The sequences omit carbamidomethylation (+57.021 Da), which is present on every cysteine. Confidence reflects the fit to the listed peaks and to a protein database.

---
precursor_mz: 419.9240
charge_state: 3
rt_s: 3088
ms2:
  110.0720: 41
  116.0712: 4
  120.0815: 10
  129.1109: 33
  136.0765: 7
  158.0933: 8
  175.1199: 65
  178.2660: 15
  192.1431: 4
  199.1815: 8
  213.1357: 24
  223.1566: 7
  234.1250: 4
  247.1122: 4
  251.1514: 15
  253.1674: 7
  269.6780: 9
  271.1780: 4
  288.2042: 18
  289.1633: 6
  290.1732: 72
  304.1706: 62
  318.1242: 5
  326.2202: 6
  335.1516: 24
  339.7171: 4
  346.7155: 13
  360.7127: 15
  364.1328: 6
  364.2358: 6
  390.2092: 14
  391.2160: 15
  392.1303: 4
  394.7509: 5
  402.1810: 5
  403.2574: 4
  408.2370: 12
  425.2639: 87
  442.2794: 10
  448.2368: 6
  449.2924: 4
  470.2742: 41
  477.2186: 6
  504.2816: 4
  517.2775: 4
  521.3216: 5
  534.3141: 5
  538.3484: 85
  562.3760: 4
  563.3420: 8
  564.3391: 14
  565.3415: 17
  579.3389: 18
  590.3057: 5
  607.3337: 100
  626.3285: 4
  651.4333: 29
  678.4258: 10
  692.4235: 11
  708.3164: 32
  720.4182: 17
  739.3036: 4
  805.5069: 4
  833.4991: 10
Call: LRAEHLIHLR
Certainty: low
Also possible: LRAEHLLHLR [low]
Neutral mass: 1256.750 Da
Peak annotations under the best match: 110.0720 H immonium | 158.0933 y1-NH3 | 175.1199 y1 | 213.1357 y3++ | 223.1566 int HL-CO | 251.1514 int HL | 253.1674 b2-NH3 | 269.6780 y4++ | 271.1780 y2-NH3 | 288.2042 y2 | 304.1706 b5++ | 326.2202 y5++ | 360.7127 b6++ | 364.2358 int HLI | 394.7509 y6++ | 408.2370 y3-NH3 | 425.2639 y3 | 442.2794 a4 | 470.2742 b4 | 521.3216 y4-NH3 | 538.3484 y4 | 579.3389 a5 | 590.3057 b5-NH3 | 607.3337 b5 | 651.4333 y5 | 692.4235 a6 | 720.4182 b6 | 805.5069 a7 | 833.4991 b7

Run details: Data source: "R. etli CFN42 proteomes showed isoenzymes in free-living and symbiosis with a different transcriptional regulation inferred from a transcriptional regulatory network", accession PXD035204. Species of origin: Rhizobium etli CFN 42. Conditions of this sample: strain: CFN42; material: bacteroids from root nodules; setting: symbiosis with Phaseolus vulgaris; time: 18 days post-inoculation. Digestion enzyme: trypsin. The instrument was LTQ, and the fragmentation method was HCD.